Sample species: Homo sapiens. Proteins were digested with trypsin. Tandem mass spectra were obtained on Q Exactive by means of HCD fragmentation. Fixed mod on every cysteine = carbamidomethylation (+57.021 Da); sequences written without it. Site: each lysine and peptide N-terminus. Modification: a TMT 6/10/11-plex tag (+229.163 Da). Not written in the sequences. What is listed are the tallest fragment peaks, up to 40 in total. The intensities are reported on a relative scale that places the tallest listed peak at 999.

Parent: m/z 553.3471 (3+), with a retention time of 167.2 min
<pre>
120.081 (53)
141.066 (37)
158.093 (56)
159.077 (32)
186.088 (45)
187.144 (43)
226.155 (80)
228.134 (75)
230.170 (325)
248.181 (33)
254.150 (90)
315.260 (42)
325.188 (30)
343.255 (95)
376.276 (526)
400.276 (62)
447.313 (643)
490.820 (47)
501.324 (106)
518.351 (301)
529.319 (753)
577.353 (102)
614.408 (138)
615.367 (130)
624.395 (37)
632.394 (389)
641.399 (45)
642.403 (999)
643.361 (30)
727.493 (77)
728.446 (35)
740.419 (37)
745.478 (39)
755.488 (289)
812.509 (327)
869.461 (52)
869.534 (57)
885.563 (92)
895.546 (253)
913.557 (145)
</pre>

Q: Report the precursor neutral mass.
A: 1657.019 Da, the result of (m/z minus 1.00728) times 3.

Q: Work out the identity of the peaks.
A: 376.276 y1 +K, 447.313 y2 +A, 518.351 y3 +A, 632.394 y4 +N, 745.478 y5 +L, 343.255 b1 +L, 400.276 b2 +G, 529.319 b3 +E, 642.403 b4 +L, 755.488 b5 +I, 812.509 b6 +G, 913.557 b7 +T, 615.367 y4-NH3, 728.446 y5-NH3, 624.395 b4-H2O, 895.546 b7-H2O, 315.260 a1, 501.324 a3, 614.408 a4, 727.493 a5, 885.563 a7, 141.066 internal-GT-H2O, 158.093 internal-NA-CO, 159.077 internal-GT, 186.088 internal-NA, 228.134 internal-LN, 230.170 tag ion

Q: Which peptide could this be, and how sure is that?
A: LGELIGTLNAAK (confident, 99%)